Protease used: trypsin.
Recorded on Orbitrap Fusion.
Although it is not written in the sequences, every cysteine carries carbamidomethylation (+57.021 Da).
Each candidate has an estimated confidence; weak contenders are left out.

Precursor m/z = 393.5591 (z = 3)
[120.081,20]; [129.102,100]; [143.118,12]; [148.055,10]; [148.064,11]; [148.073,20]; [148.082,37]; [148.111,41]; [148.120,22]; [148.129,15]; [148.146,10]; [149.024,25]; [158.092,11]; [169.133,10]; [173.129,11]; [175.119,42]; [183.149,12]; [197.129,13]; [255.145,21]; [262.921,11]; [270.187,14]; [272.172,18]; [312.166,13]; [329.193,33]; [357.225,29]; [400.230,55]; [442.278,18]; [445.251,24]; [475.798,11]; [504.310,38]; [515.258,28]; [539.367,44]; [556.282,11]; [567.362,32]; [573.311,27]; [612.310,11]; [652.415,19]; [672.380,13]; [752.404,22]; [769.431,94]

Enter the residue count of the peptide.
11 residues in total.

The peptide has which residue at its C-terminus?
Arginine, R.

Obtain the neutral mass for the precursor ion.
Result 1177.655 Da; calc: (m/z − 1.00728) × 3.

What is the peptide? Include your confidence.
1) SLRPLPDGAPR (secure)

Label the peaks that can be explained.
158.092 (y1-NH3), 173.129 (a2), 175.119 (y1), 255.145 (y2-NH3), 272.172 (y2), 357.225 (b3), 400.230 (y4), 445.251 (b9-H2O(2+)), 515.258 (y5), 539.367 (a5), 567.362 (b5), 612.310 (y6)

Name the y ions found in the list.
y1, y2, y4, y5 and y6.

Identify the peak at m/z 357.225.
The ion b3 gives the peak at m/z 357.225; it corresponds to the first 3 residues (SLR), charge 1+.

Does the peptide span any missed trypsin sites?
Missed cleavages: none.

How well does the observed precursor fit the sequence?
Theory gives m/z 393.5595; the error is then -1.1 ppm.